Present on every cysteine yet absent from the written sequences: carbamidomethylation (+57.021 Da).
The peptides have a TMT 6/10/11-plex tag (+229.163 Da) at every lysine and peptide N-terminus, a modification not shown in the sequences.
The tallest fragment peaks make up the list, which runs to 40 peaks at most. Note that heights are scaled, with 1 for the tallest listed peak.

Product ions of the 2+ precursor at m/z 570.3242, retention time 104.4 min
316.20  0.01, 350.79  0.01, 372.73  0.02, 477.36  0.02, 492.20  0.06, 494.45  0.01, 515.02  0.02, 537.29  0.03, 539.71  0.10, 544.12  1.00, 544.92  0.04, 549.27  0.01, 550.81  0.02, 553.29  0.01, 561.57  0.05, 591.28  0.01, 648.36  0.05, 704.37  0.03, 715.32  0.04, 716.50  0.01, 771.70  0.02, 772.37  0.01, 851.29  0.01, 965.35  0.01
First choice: FDVLFNR [very likely, 90%]
Modified residues: only the fixed ones
Chemical formula: C51[13C]4H83N12[15N]O13
Calculated mass: 1138.6338 Da
Share of listed intensity explained: 9%
Bonds covered: 3 of 6
From protein: CWF19-like protein 1 (Cwf19l1, Q8CI33)
Position in protein: 18-24
Species: Mus musculus
Neutral mass: 1138.634 Da
Order taken from the database: F1-D2, F5-R7
Peak assignments:
- b2, 492.20
- b3, 591.28
- y5, 648.36
- b4, 704.37

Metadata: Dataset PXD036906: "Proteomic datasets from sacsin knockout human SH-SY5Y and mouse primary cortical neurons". The origin of the sample is Mus musculus. Protease: trypsin. Tandem mass spectra were obtained by CID. Fragment masses are of low resolution, good to about 0.5 m/z.